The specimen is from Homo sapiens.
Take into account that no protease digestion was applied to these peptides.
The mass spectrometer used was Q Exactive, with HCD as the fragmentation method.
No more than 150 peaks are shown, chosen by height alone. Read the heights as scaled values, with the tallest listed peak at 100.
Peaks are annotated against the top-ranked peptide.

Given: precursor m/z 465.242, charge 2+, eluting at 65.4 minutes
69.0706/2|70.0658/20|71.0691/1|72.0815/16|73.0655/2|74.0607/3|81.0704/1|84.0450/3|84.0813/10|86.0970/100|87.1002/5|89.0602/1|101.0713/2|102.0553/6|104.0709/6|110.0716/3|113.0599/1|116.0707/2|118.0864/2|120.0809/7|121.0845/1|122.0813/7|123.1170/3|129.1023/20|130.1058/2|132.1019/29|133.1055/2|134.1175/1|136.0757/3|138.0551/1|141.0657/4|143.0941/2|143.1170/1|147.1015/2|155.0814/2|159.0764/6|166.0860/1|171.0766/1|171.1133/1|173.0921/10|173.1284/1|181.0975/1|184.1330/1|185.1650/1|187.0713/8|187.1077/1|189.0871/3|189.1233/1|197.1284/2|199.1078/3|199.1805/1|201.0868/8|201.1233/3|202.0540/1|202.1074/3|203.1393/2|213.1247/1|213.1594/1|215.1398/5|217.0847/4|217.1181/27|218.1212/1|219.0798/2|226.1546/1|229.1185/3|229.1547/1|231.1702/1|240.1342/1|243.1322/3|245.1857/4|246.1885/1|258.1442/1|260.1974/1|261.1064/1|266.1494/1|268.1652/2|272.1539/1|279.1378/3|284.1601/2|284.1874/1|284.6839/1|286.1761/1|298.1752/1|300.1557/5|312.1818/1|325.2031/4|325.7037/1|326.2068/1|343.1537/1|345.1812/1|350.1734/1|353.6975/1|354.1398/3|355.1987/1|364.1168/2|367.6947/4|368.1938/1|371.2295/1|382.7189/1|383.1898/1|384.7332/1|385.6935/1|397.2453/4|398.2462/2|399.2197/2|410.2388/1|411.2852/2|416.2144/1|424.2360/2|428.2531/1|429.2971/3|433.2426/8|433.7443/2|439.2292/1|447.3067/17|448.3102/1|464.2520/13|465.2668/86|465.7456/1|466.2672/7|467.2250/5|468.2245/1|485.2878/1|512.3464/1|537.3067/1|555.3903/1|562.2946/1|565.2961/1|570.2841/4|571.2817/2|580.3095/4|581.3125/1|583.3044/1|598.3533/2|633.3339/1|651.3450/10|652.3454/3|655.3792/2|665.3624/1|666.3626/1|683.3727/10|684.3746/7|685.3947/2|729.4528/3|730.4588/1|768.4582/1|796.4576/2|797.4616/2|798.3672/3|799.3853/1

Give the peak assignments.
a1 = 74.0607, imm. L/I = 86.0970, imm. L/I 13C = 87.1002, imm. H = 110.0716, y1 = 132.1019, y1 13C = 133.1055, a2 = 189.0871, y2-CH4SO = 215.1398, b2 = 217.0847, y2 = 279.1378, y3-CH4SO = 286.1761, y3 = 350.1734, b3 = 354.1398, prec-CH4SO 2+ = 433.2426, prec-CH4SO 2+ 13C = 433.7443, a4 = 439.2292, b4 = 467.2250, b4 13C = 468.2245, y5-CH4SO = 512.3464, b5-H2O = 562.2946, b5 = 580.3095, b5 13C = 581.3125, b6-H2O = 633.3339, b6 = 651.3450, b6 13C = 652.3454

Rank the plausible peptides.
1) TDHLIAM[Oxidation]L: confident

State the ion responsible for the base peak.
m/z 86.0970: imm. L/I, the immonium ion of leucine or isoleucine.